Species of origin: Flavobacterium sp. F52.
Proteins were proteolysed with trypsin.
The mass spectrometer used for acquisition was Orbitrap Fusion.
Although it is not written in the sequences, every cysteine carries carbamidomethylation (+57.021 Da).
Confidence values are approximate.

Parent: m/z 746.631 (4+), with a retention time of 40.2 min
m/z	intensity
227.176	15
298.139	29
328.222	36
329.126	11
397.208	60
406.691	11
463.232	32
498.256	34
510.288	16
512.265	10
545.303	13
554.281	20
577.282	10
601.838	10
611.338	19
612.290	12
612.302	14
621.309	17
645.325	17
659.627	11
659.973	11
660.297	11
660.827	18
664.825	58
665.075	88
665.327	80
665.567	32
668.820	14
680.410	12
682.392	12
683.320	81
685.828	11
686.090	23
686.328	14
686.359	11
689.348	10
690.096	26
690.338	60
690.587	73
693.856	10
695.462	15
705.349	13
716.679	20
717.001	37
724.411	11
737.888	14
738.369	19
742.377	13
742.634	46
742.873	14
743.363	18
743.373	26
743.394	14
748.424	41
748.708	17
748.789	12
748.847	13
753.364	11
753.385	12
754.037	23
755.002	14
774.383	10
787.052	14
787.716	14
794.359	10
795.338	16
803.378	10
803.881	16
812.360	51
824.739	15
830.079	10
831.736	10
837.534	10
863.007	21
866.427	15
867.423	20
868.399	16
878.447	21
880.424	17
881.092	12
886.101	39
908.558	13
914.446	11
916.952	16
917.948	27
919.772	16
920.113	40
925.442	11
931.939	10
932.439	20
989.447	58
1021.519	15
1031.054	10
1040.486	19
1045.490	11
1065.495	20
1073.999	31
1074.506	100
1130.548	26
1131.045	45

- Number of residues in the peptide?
  It contains 28 residues.

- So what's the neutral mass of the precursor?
  From (m/z − 1.00728) × 4 we get 2982.495 Da.

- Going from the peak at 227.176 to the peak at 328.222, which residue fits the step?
  The spacing of 101.046 matches threonine (T), whose residue mass is 101.048.

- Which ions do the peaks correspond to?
  554.281 -> y5 | 683.320 -> y6 | 812.360 -> y7 | 406.691 -> y7++ | 925.442 -> y8 | 463.232 -> y8++ | 1040.486 -> y9 | 577.282 -> y10++ | 803.378 -> y14++ | 931.939 -> y17++ | 659.627 -> y18+++ | 1045.490 -> y19++ | 1073.999 -> y20++ | 1130.548 -> y21++ | 754.037 -> y21+++ | 787.052 -> y22+++ | 830.079 -> y23+++ | 886.101 -> y25+++ | 664.825 -> y25++++ | 919.772 -> y26+++ | 227.176 -> b2 | 328.222 -> b3 | 724.411 -> b7 | 794.359 -> y7-H2O | 795.338 -> y7-NH3 | 612.290 -> y11-NH3++ | 1065.495 -> y20-NH3++ | 1021.519 -> b20-NH3++ | 742.377 -> p-NH3++++ | 298.139 -> int PAE | 397.208 -> int PAEV | 510.288 -> int PAEVI | 665.075 -> y25++++ M+1 | 665.327 -> y25++++ M+2 | 803.881 -> y14++ M+1 | 920.113 -> y26+++ M+1 | 932.439 -> y17++ M+1 | 1131.045 -> y21++ M+1

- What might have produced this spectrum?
  1) LITPAEVIGINGAEHVESLDIEENGAHR 99%